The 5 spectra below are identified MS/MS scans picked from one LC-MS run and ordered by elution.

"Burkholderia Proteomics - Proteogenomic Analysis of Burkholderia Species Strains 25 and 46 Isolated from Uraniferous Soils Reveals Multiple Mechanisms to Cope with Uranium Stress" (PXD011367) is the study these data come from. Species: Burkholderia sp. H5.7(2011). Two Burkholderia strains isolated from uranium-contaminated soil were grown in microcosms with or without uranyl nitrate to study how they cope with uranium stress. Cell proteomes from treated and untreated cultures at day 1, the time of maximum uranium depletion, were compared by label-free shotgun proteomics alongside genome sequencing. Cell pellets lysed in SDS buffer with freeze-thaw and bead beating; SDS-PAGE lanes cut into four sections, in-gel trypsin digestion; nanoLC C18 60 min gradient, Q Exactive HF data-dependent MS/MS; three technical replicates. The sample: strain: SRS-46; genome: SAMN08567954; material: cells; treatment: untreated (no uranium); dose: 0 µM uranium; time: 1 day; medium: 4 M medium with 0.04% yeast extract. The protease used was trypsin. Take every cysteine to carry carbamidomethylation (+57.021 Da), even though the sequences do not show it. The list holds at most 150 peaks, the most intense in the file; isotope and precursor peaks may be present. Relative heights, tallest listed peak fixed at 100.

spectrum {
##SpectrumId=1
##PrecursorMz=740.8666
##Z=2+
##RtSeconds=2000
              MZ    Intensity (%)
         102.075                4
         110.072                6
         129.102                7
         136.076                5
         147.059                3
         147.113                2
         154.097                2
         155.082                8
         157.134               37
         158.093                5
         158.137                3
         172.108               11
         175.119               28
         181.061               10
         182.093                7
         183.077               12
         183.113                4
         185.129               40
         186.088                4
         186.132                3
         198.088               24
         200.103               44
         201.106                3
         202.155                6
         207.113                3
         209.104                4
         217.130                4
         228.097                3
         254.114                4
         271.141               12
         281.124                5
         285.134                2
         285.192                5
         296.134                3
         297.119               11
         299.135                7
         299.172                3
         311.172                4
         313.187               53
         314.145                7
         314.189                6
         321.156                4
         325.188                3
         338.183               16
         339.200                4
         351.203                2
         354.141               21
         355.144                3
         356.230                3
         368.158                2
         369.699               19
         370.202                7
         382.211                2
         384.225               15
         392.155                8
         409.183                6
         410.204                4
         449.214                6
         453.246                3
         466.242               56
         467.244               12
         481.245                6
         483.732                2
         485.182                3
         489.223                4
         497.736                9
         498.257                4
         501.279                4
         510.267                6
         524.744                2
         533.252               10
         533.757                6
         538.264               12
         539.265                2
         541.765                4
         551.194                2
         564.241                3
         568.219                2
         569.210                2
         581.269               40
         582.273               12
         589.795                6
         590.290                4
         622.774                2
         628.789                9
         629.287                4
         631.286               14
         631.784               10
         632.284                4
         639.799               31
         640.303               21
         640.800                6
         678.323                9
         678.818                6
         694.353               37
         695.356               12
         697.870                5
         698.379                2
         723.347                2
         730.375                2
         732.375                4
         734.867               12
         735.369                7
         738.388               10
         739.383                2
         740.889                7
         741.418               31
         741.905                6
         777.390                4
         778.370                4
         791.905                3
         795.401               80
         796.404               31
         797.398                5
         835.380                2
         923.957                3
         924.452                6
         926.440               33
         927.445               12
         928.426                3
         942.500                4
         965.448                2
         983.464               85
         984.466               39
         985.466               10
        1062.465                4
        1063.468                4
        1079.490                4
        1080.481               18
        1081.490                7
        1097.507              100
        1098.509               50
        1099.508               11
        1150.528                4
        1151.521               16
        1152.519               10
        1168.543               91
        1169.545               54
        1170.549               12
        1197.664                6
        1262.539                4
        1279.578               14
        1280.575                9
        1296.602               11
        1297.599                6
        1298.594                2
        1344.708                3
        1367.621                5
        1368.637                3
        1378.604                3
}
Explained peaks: 175.119 y1 +R | 338.183 y2 +Y | 466.242 y3 +Q | 581.269 y4 +D | 694.353 y5 +L | 795.401 y6 +T | 926.440 y7 +M | 983.464 y8 +G | 1097.507 y9 +N | 1168.543 y10 +A | 1296.602 y11 +Q | 185.129 b2 +LA | 313.187 b3 +Q | 384.225 b4 +A | 158.093 y1-NH3 | 321.156 y2-NH3 | 449.214 y3-NH3 | 564.241 y4-NH3 | 777.390 y6-H2O | 778.370 y6-NH3 | 965.448 y8-H2O | 1079.490 y9-H2O | 1080.481 y9-NH3 | 1150.528 y10-H2O | 1151.521 y10-NH3 | 1279.578 y11-NH3 | 639.799 y11-H2O^2+ | 481.245 b5-NH3 | 538.264 b6-NH3 | 157.134 a2 | 285.192 a3 | 356.230 a4 | 172.108 internal AQ-CO | 186.088 internal AN | 200.103 internal AQ | 271.141 internal AQA | 314.145 internal QAN | 136.076 immonium Y | 158.137 a2 13C | 186.132 b2 13C | 201.106 internal AQ 13C | 314.189 b3 13C | 467.244 y3 13C | 539.265 b6-NH3 13C | 582.273 y4 13C | 640.303 y11-H2O^2+ 13C | 640.800 y11-H2O^2+ 13C2 | 695.356 y5 13C | 796.404 y6 13C | 927.445 y7 13C | 984.466 y8 13C | 985.466 y8 13C2 | 1081.490 y9-NH3 13C | 1098.509 y9 13C | 1099.508 y9 13C2 | 1152.519 y10-NH3 13C | 1169.545 y10 13C | 1170.549 y10 13C2 | 1280.575 y11-NH3 13C | 1297.599 y11 13C | 1298.594 y11 13C2
ID: LAQANGMTLDQYR (confident)
Share of listed intensity explained: 72%

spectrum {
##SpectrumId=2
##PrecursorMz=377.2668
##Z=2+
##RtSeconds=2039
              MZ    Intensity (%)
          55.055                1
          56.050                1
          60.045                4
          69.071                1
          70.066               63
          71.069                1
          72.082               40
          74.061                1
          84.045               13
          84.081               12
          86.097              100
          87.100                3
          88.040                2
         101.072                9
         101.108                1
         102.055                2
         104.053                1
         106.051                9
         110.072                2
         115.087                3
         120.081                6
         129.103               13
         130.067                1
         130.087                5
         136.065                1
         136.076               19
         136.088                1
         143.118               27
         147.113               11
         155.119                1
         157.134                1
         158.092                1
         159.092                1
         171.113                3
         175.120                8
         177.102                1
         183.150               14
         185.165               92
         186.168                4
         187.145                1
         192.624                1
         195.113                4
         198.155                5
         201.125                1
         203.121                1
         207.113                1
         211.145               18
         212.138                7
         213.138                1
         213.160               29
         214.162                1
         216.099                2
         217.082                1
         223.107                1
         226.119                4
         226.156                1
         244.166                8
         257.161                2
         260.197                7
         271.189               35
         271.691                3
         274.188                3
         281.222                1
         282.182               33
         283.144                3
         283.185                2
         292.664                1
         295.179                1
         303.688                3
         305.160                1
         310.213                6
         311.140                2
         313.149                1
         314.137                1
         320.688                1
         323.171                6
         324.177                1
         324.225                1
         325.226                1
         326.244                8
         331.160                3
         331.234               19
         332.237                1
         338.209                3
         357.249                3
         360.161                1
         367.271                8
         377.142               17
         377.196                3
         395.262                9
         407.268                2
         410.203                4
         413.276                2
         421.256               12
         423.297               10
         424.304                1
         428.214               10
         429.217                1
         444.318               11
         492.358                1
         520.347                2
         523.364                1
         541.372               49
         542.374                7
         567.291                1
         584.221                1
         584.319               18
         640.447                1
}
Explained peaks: 147.113 y1 +K | 260.197 y2 +L | 331.234 y3 +A | 444.318 y4 +L | 541.372 y5 +P | 271.189 y5^2+ | 213.160 b2 +LV | 310.213 b3 +P | 423.297 b4 +L | 129.103 y1-H2O | 130.087 y1-NH3 | 185.165 a2 | 183.150 internal PL-CO | 211.145 internal PL | 282.182 internal PLA | 70.066 immonium P | 72.082 immonium V | 84.081 immonium K-NH3 | 86.097 immonium L/I | 101.108 immonium K | 71.069 immonium P 13C | 87.100 immonium L/I 13C | 186.168 a2 13C | 214.162 b2 13C | 271.691 y5^2+ 13C | 283.185 internal PLA 13C | 332.237 y3 13C | 424.304 b4 13C | 542.374 y5 13C
ID: LVPLALK (probable)
Share of listed intensity explained: 67%

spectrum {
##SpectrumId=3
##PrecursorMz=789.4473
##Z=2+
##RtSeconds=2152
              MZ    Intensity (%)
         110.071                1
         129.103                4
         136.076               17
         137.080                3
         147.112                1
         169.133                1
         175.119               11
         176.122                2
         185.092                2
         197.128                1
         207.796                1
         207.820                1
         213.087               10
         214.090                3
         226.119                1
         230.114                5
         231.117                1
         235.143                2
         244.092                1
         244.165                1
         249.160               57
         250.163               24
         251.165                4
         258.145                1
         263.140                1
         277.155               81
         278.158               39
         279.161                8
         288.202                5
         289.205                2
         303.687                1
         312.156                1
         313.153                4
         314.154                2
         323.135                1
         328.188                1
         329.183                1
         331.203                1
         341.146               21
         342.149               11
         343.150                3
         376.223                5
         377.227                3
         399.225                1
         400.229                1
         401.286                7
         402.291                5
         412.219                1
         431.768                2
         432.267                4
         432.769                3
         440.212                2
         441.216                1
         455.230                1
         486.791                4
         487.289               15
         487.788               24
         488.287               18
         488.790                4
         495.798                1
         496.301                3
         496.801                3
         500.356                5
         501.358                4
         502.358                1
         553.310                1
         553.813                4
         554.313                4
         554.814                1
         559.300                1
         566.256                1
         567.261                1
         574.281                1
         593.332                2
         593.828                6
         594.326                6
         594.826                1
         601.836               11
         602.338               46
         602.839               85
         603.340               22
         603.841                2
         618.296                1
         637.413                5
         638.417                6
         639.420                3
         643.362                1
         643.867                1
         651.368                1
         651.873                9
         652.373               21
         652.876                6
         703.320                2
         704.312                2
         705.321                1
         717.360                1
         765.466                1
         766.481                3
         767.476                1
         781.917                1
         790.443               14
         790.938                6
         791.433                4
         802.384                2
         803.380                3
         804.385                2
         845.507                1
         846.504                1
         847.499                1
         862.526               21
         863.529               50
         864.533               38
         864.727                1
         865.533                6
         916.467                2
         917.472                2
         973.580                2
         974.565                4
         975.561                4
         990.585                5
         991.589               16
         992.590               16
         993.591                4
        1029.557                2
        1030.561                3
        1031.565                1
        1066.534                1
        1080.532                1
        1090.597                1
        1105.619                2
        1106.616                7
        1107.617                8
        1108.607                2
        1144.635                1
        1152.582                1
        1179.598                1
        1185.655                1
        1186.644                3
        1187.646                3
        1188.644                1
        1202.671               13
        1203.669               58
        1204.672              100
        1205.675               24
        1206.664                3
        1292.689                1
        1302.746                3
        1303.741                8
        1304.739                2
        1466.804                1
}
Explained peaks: 175.119 y1 +R | 288.202 y2 +L | 401.286 y3 +I | 500.356 y4 +V | 637.413 y5 +H | 765.466 y6 +Q | 862.526 y7 +P | 431.768 y7^2+ | 990.585 y8 +Q | 495.798 y8^2+ | 1105.619 y9 +D | 553.310 y9^2+ | 1202.671 y10 +P | 601.836 y10^2+ | 651.368 y11^2+ +V | 277.155 b2 +LY | 376.223 b3 +V | 845.507 y7-NH3 | 487.289 y8-NH3^2+ | 249.160 a2 | 312.156 internal VPD | 341.146 internal PDQ | 440.212 internal VPDQ | 566.256 internal PDQPQ | 703.320 internal PDQPQH | 110.071 immonium H | 136.076 immonium Y | 137.080 immonium Y 13C | 176.122 y1 13C | 250.163 a2 13C | 251.165 a2 13C2 | 289.205 y2 13C | 342.149 internal PDQ 13C | 343.150 internal PDQ 13C2 | 441.216 internal VPDQ 13C | 846.504 y7-NH3 13C
ID: LYVPDQPQHVILR (confident)
Share of listed intensity explained: 30%

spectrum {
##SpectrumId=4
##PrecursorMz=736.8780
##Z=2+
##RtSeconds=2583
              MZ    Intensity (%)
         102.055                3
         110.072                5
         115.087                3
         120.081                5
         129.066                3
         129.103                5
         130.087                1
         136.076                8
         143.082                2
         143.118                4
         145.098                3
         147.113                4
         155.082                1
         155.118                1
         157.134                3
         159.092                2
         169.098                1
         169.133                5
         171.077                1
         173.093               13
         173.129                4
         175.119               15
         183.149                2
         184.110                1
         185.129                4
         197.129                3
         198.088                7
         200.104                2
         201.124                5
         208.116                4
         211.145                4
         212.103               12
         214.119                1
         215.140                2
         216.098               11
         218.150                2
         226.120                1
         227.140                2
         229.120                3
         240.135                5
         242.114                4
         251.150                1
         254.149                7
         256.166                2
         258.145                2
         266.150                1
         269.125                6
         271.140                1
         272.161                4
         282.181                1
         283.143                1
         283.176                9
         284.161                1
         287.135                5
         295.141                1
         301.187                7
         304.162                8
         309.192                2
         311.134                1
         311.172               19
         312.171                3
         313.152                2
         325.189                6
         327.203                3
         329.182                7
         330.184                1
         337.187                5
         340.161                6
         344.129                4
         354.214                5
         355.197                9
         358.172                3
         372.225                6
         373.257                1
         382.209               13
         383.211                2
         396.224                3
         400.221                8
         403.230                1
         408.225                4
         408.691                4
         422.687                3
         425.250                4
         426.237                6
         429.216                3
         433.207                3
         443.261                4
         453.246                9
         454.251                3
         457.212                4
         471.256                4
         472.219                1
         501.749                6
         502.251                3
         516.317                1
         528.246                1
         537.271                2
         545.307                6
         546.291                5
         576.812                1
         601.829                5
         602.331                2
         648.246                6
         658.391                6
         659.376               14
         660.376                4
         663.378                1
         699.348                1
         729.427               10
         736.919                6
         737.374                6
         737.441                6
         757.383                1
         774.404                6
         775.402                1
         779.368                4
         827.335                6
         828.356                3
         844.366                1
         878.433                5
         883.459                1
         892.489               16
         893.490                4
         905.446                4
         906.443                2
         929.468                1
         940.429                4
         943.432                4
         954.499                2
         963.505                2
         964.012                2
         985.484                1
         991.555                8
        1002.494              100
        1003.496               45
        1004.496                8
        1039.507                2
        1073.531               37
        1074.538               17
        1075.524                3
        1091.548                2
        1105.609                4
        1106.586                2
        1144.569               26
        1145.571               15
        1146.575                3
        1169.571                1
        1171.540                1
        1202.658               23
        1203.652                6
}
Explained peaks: 175.119 y1 +R | 304.162 y2 +E | 433.207 y3 +E | 546.291 y4 +I | 659.376 y5 +I | 774.404 y6 +D | 905.446 y7 +M | 1002.494 y8 +P | 501.749 y8^2+ | 1073.531 y9 +A | 537.271 y9^2+ | 1144.569 y10 +A | 129.066 b2 +AG | 216.098 b3 +S | 329.182 b4 +L | 400.221 b5 +A | 471.256 b6 +A | 699.348 b8 +PM | 1169.571 b12 | 287.135 y2-NH3 | 757.383 y6-NH3 | 985.484 y8-NH3 | 198.088 b3-H2O | 311.172 b4-H2O | 382.209 b5-H2O | 453.246 b6-H2O | 301.187 a4 | 372.225 a5 | 443.261 a6 | 115.087 internal AA-CO | 143.082 internal AA | 157.134 internal LA-CO | 169.098 internal AP | 173.129 internal SL-CO | 185.129 internal LA | 201.124 internal SL | 229.120 internal DI | 240.135 internal AAP | 254.149 internal SLA-H2O | 256.166 internal LAA | 258.145 internal GSL | 272.161 internal SLA | 344.129 internal PMD | 457.212 internal PMDI | 102.055 immonium E | 330.184 b4 13C | 383.211 b5-H2O 13C | 454.251 b6-H2O 13C | 502.251 y8^2+ 13C | 660.376 y5 13C | 775.402 y6 13C | 906.443 y7 13C | 1003.496 y8 13C | 1004.496 y8 13C2 | 1074.538 y9 13C | 1145.571 y10 13C | 1146.575 y10 13C2
ID: AGSLAAPMDIIEER (confident)
Share of listed intensity explained: 58%
Further peaks fit a co-eluting peptide: LGEHNIDVLEGNEQFINAAK (3+, m/z 737.71): 147.113 y1 | 218.150 y2 | 403.230 y4 | 516.317 y5 | 779.368 b7 | 878.433 b8 | 1091.548 y10

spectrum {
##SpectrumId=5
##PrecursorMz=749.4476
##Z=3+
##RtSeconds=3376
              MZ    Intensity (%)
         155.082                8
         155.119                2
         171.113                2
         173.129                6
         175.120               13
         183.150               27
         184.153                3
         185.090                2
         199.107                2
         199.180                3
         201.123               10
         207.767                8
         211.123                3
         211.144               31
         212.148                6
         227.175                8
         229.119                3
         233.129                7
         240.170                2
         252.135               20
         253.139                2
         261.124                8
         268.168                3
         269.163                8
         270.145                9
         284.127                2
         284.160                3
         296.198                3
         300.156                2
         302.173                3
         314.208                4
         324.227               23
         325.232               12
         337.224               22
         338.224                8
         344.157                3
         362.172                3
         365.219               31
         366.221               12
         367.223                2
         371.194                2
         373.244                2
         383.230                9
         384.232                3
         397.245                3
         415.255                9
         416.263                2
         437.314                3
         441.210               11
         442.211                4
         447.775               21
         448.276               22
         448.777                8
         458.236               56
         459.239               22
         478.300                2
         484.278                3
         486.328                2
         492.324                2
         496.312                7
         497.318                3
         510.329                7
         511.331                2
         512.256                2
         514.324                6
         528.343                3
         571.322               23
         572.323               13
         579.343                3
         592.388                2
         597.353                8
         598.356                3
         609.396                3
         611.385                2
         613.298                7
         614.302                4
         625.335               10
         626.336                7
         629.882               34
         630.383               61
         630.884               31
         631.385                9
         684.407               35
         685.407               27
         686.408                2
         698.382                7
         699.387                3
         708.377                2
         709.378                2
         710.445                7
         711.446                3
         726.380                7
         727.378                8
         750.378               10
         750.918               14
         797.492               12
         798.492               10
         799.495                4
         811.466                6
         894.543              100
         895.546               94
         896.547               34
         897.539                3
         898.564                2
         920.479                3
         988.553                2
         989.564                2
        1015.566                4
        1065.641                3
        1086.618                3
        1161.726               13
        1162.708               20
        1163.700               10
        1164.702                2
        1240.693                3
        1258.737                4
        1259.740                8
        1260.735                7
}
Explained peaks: 175.120 y1 +R | 458.236 y4 +PGE | 571.322 y5 +I | 684.407 y6 +L | 797.492 y7 +L | 894.543 y8 +P | 447.775 y8^2+ | 629.882 y12^2+ | 201.123 b2 +VT | 514.324 b5 +SIL | 344.157 y3-NH3 | 441.210 y4-NH3 | 270.145 b3-H2O | 383.230 b4-H2O | 496.312 b5-H2O | 609.396 b6-H2O | 710.445 b7-H2O | 173.129 a2 | 486.328 a5 | 155.082 internal PG | 171.113 internal GI | 183.150 internal IP-CO | 199.107 internal TP | 199.180 internal IL-CO | 211.144 internal IP | 227.175 internal IL | 233.129 internal PY-CO | 252.135 internal PPG | 261.124 internal PY | 268.168 internal PGI | 284.127 internal PGE | 284.160 internal TSI-H2O | 296.198 internal SIL-H2O | 302.173 internal TSI | 314.208 internal SIL | 324.227 internal IPL | 362.172 internal TPY | 365.219 internal PPGI | 415.255 internal TSIL | 437.314 internal IPLL | 478.300 internal PGIPL | 625.335 internal PYPPGI | 184.153 internal IP-CO 13C | 212.148 internal IP 13C | 253.139 internal PPG 13C | 366.221 internal PPGI 13C | 367.223 internal PPGI 13C2 | 384.232 b4-H2O 13C | 416.263 internal TSIL 13C | 442.211 y4-NH3 13C | 448.276 y8^2+ 13C | 448.777 y8^2+ 13C2 | 459.239 y4 13C | 497.318 b5-H2O 13C | 572.323 y5 13C | 626.336 internal PYPPGI 13C | 685.407 y6 13C | 686.408 y6 13C2 | 711.446 b7-H2O 13C | 798.492 y7 13C | 799.495 y7 13C2 | 895.546 y8 13C | 896.547 y8 13C2
ID: VTSILLTPYPPGIPLLIPGER (probable)
Share of listed intensity explained: 70%